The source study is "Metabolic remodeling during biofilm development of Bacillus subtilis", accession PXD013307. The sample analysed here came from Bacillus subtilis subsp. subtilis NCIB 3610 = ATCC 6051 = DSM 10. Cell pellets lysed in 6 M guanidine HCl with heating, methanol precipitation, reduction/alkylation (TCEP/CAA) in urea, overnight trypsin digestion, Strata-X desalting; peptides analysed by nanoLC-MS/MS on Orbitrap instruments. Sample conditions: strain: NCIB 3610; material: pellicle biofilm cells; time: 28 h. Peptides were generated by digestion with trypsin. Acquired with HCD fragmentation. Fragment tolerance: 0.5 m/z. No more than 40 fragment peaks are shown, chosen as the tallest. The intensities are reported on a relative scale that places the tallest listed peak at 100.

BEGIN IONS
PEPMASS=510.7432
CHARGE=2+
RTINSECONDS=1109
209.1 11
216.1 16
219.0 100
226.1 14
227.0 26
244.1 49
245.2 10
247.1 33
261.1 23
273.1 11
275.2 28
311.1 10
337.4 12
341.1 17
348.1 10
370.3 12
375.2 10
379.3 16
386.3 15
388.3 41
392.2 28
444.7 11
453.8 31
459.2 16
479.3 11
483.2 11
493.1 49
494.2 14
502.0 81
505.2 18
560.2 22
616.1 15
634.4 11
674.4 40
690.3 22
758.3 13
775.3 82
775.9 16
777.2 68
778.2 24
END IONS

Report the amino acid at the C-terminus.
Lysine (K).

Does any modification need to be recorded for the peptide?
No.

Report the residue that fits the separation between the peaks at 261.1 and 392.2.
Gap of 131.1 observed, consistent with residue mass 131.0 for methionine (M).

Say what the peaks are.
y2+ at 261.1, y3+ at 392.2, y4+ at 505.2, y6+ at 690.3, y7+ at 777.2, b2+ at 244.1, b4+ at 388.3, y3-NH3+ at 375.2, b2-H2O+ at 226.1, b2-NH3+ at 227.0, a2+ at 216.1, prec-H2O++ at 502.0, y7+ 13C at 778.2

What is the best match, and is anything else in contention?
1) DQSGQIMNK, 99%

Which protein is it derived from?
Uncharacterized protein YtxH (ytxH, P40780), residues 83 to 91.